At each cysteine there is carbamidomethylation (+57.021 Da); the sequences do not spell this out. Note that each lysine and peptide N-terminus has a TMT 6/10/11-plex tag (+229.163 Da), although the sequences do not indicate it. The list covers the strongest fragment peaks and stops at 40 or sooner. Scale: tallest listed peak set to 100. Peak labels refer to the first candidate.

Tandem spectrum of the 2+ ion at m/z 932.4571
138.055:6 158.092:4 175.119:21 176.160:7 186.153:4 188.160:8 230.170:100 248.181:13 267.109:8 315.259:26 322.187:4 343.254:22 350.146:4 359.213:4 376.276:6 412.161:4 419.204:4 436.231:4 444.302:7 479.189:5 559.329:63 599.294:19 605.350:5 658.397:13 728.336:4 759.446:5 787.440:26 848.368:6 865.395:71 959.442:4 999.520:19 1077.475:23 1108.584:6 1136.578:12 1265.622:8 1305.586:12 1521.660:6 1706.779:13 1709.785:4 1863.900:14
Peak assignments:
y1 +R 175.119
y2 +F 322.187
y3 +N 436.231
y4 +Y 599.294
y5 +E 728.336
y6 +H 865.395
y8 +PD 1077.475
y10 +VE 1305.586
y12 +TD 1521.660
b1 +I 343.254
b2 +T 444.302
b3 +D 559.329
b4 +V 658.397
b5 +E 787.440
b7 +PD 999.520
b8 +H 1136.578
b9 +E 1265.622
y1-NH3 158.092
y3-NH3 419.204
y6-NH3 848.368
a1 315.259
a5 759.446
a8 1108.584
precursor 1863.900
internal-HE 267.109
internal-PDH 350.146
internal-EPDH 479.189
tag ion 230.170
Best candidate: ITDVEPDHEYNFR 99%
PTMs: only the fixed ones | Chemical formula: C80[13C]4H123N20[15N]O27 | Matched intensity: 87% | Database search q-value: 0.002 | Measured neutral mass: 1862.900 Da

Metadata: Sample details: organism: Eulimnogammarus cyaneus; material: whole body; mixed conditions: heat shock (24.6 °C, 24 h), control 6 °C before and after exposition, pooled reference. Digestion: trypsin. Spectra were acquired on Q Exactive. Fragment m/z values are singly charged equivalents where a charge could be assigned, and as recorded otherwise.